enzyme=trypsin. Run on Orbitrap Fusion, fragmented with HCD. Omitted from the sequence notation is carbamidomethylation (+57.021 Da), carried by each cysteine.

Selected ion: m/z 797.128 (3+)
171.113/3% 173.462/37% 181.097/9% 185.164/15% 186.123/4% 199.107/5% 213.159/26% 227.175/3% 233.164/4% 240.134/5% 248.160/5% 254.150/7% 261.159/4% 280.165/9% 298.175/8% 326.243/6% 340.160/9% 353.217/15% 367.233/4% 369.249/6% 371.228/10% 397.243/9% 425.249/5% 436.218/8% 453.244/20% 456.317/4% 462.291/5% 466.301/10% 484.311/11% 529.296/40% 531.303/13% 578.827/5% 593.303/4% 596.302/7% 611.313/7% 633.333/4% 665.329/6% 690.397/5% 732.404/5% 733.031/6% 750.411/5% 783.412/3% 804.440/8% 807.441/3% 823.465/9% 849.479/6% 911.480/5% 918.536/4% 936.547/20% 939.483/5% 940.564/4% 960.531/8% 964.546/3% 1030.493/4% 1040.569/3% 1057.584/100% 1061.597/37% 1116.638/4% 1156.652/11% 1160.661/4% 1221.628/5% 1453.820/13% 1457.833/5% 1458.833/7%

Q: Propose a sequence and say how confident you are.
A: VLISAPAGNIPTVVPGVNLDTLTK (0.99)

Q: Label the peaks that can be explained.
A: PT-CO internal 171.113; PT-H2O internal 181.097; a2 185.164; PT internal 199.107; b2 213.159; LI internal 227.175; APA internal 240.134; y2 248.160; VPG internal 254.150; PTV-H2O internal 280.165; PTV internal 298.175; b3 326.243; PAGN internal 340.160; VVPG internal 353.217; PTVV internal 397.243; PAGNI internal 453.244; a5 456.317; y4 462.291; b5-H2O 466.301; b5 484.311; y10(2+) 529.296; y11(2+) 578.827; PGVNLD internal 596.302; y6 690.397; y7 804.440; b9 823.465; b10-H2O 918.536; b10 936.547; y9 960.531; y10 1057.584; b12-H2O 1116.638; y11 1156.652; y14 1453.820

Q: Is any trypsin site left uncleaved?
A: No, none.

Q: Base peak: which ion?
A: That peak, m/z 1057.584, is y10: the last 10 residues (PGVNLDTLTK), charge 1+.